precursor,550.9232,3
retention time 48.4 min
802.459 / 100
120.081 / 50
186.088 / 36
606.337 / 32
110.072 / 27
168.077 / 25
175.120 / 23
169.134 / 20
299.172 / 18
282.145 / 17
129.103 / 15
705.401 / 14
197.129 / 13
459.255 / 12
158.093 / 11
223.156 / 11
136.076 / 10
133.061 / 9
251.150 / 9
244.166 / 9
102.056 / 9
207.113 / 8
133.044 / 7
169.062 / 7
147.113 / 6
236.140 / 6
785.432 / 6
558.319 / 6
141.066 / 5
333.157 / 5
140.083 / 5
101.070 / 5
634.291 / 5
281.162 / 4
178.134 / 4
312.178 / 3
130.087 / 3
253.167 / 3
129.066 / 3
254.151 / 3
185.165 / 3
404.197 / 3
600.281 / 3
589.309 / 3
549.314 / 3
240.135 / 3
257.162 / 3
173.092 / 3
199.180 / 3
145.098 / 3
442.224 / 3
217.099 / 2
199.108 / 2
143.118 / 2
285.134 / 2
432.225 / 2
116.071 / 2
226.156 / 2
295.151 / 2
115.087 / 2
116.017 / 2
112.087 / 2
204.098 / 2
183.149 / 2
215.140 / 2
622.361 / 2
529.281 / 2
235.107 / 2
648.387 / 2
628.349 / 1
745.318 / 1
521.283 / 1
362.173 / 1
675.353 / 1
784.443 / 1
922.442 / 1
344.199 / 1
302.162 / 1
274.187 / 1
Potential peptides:
- HISFDEGC(+57.02)FVFHR (prob. 99%)
Mods: carbamidomethylation on C8
Mass error: +4.2 ppm
Cleavages seen: 7 of 12
Source protein: Transcription elongation factor GreA (greA, A0AA87NKW6)
Observed mass: 1649.748 Da
Ions assigned: immonium F at 120.081 | immonium H at 110.072 | y1 at 175.120 | y3 at 459.255 | y1-NH3 at 158.093 | a2 at 223.156 | b2 at 251.150 | immonium E at 102.056 | immonium C(cam) at 133.044 | y4 at 558.319 | y2 at 312.178 | b5 at 600.281 | y3-NH3 at 442.224 | y2-NH3 at 295.151 | immonium R-NH3 at 112.087 | y7 at 922.442

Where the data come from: Proteins were proteolysed with trypsin. The measurements were made on Q Exactive.